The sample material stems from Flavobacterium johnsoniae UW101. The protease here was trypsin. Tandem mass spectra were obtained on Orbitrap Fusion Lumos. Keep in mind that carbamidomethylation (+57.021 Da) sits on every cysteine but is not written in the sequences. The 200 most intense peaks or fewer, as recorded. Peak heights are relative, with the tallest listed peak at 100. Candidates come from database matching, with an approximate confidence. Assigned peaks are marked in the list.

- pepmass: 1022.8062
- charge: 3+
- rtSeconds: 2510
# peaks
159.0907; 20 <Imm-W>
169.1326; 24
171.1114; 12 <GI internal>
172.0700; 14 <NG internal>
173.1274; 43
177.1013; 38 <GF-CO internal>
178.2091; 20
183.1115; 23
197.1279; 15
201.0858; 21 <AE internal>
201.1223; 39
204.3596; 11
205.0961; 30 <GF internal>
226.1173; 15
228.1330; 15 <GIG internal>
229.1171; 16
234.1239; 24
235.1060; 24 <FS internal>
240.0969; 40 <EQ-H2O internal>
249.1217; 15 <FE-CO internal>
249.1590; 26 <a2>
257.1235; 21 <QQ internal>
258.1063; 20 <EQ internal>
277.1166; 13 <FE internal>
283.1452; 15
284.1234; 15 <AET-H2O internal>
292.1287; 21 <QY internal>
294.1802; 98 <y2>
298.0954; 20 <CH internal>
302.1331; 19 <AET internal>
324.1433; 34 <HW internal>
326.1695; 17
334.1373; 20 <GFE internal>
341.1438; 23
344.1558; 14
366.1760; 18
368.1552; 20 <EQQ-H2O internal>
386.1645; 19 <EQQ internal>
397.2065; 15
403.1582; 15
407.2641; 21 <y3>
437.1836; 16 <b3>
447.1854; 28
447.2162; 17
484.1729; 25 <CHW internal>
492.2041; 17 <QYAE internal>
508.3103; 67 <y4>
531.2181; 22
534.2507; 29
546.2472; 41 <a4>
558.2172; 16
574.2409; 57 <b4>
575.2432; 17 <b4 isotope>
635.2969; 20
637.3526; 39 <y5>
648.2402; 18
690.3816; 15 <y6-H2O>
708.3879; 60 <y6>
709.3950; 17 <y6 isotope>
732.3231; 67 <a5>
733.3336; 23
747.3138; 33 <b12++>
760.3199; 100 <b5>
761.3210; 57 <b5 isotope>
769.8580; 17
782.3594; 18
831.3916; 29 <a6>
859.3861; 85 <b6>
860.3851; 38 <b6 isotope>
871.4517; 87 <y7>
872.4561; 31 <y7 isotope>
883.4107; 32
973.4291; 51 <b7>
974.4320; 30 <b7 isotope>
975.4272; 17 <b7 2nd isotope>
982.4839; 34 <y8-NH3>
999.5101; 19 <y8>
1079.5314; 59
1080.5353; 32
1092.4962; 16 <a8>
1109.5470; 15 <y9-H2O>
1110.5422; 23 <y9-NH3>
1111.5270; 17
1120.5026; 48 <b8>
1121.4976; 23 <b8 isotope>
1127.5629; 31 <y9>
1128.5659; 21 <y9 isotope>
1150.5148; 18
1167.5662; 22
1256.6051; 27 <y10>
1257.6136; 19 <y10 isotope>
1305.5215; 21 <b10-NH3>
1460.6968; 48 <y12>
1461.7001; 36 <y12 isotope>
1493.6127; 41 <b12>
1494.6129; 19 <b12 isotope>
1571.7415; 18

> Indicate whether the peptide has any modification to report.
No modifications to list.

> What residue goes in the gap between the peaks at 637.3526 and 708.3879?
Between the peaks lies a gap of 71.0353, matching alanine (A), for which the residue mass is 71.0371.

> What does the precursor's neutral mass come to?
M = (m/z − 1.00728) × 3 = 3065.397 Da.

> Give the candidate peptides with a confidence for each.
IYCHWVNFSDNGIGFEQQYAETIFK
Estimated confidence: confident, 99%

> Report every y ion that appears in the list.
y2, y3, y4, y5, y6, y7, y8, y9, y10 and y12.

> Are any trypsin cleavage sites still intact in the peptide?
The peptide contains none.

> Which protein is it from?
histidine kinase (Fjoh_3936, A5FCX0), residues 676 to 700.